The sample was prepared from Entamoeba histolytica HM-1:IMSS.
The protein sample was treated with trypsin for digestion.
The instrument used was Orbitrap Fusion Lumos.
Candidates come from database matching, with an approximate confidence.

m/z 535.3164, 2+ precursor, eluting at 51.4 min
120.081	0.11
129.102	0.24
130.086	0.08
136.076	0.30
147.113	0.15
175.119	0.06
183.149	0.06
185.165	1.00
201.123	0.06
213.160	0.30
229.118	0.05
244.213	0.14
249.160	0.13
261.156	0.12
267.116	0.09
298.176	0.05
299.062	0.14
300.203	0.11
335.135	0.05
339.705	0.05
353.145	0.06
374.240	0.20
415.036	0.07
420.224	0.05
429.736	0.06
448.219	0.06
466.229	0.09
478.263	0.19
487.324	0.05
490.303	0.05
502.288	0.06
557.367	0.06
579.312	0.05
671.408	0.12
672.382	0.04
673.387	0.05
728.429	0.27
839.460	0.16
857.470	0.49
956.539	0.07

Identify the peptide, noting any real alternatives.
- LVEGPSILNK: 0.99

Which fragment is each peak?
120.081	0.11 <?>
129.102	0.24 <y1-H2O>
130.086	0.08 <y1-NH3>
136.076	0.30 <?>
147.113	0.15 <y1>
175.119	0.06 <?>
183.149	0.06 <?>
185.165	1.00 <a2>
201.123	0.06 <internal-SI>
213.160	0.30 <b2>
229.118	0.05 <internal-VE>
244.213	0.14 <?>
249.160	0.13 <?>
261.156	0.12 <y2>
267.116	0.09 <?>
298.176	0.05 <internal-PSI>
299.062	0.14 <?>
300.203	0.11 <?>
335.135	0.05 <?>
339.705	0.05 <?>
353.145	0.06 <?>
374.240	0.20 <y3>
415.036	0.07 <?>
420.224	0.05 <?>
429.736	0.06 <?>
448.219	0.06 <?>
466.229	0.09 <?>
478.263	0.19 <b5-H2O>
487.324	0.05 <y4>
490.303	0.05 <?>
502.288	0.06 <?>
557.367	0.06 <?>
579.312	0.05 <?>
671.408	0.12 <y6>
672.382	0.04 <?>
673.387	0.05 <?>
728.429	0.27 <y7>
839.460	0.16 <y8-H2O>
857.470	0.49 <y8>
956.539	0.07 <y9>